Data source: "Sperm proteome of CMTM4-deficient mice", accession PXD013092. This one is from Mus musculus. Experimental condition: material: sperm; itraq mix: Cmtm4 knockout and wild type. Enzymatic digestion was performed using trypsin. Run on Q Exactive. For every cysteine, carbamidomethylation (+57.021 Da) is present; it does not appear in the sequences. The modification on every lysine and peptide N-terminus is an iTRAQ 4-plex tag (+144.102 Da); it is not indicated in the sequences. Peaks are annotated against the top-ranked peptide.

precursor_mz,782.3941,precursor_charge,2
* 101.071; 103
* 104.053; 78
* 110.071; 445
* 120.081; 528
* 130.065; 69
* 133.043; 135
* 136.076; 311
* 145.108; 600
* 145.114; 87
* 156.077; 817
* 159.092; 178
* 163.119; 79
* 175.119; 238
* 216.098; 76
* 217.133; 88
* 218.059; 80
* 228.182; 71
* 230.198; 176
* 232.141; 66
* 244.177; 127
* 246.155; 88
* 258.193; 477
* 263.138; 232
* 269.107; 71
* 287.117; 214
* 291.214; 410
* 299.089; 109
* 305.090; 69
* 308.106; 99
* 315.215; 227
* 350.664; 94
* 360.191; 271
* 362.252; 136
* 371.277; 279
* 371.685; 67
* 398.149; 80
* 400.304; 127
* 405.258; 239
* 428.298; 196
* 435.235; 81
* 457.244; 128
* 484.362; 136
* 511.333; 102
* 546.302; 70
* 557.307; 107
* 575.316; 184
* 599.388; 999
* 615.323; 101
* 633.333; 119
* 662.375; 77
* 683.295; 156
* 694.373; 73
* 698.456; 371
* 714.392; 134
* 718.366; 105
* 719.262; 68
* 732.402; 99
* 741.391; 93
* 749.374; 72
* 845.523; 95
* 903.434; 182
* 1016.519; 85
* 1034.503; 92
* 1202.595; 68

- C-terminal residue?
  H, that is, histidine.

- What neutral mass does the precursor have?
  By the relation M = (m/z − 1.00728) × 2, M is 1562.774 Da.

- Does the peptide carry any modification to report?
  Modifications to report: none.

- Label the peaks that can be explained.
  156.077 is y1 +H, 287.117 is y2 +M, 719.262 is y6, 258.193 is b1 +L, 371.277 is b2 +I, 484.362 is b3 +L, 599.388 is b4 +D, 698.456 is b5 +V, 845.523 is b6 +F, 269.107 is y2-H2O, 398.149 is y3-NH3, 230.198 is a1, 216.098 is int SQ, 218.059 is int CG, 305.090 is int CGS, 308.106 is int FC, 101.071 is immonium Q, 104.053 is immonium M, 110.071 is immonium H, 120.081 is immonium F, 133.043 is immonium C(cam), 145.108 is whole tag

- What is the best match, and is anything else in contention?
  - LILDVFCGSQMH: 0.99

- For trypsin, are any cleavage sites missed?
  There are none.

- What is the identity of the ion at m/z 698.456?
  Ion: b5. m/z: 698.456. Corresponds to the first 5 residues (LILDV), charge 1+.